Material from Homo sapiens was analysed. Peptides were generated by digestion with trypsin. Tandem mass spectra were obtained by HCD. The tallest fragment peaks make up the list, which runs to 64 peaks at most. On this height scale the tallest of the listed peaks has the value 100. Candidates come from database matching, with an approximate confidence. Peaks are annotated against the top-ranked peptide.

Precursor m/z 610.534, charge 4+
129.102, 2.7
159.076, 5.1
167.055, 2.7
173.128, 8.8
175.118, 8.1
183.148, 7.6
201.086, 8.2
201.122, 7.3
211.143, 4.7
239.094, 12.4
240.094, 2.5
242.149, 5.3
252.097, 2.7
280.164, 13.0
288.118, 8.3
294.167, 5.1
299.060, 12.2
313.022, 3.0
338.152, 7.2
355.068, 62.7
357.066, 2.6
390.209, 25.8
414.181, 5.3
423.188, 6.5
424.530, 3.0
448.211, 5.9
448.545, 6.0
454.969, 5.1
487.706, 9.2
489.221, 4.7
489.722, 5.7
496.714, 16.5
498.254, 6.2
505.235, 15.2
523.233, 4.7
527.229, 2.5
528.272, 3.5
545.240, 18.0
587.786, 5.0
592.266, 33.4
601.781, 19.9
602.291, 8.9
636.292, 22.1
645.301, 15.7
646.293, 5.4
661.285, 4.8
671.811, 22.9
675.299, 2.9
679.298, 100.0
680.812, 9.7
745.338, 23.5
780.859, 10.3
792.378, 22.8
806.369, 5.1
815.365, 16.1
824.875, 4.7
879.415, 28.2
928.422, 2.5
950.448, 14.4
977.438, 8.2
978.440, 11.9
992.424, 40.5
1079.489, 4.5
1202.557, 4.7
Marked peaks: 175.12 = y1 +R | 390.21 = y3 +SQ | 505.24 = y4 +D | 592.27 = y5 +S | 679.30 = y6 +S | 792.38 = y7 +L | 879.42 = y8 +S | 950.45 = y9 +A | 1079.49 = y10 +E | 294.17 = b2 +RH | 528.27 = b4 +SF | 675.30 = b5 +M[Oxidation] | 338.15 = b5++ | 992.42 = b8 +STE | 496.71 = b8++ | 545.24 = b9++ +P | 1202.56 = b10 +L | 601.78 = b10++ | 645.30 = b11++ +S | 680.81 = b12++ +A | 745.34 = b13++ +E | 780.86 = b14++ +A | 661.29 = y6-H2O | 423.19 = b7-H2O++ | 928.42 = b8-CH4SO | 487.71 = b8-H2O++ | 636.29 = b11-H2O++ | 671.81 = b12-H2O++ | 815.37 = b15-H2O++ | 159.08 = int SA | 173.13 = int LS-CO | 183.15 = int PL-CO | 201.09 = int AE | 201.12 = int LS | 211.14 = int PL | 288.12 = int SAE | 498.25 = int PLSAE
Match: RHSFM[Oxidation]STEPLSAEASLSSDSQR
Probability correct: 0.99
Modifications: oxidation on M5 | Elemental formula: C99H159N31O39S | Theoretical neutral mass: 2438.1132 Da | Matched intensity: 73% | Bonds covered: 16 of 21 | Neutral mass: 2438.107 Da | Residues whose order the peaks leave open: R1-H2, S3-F4, S6-E8, S20-Q21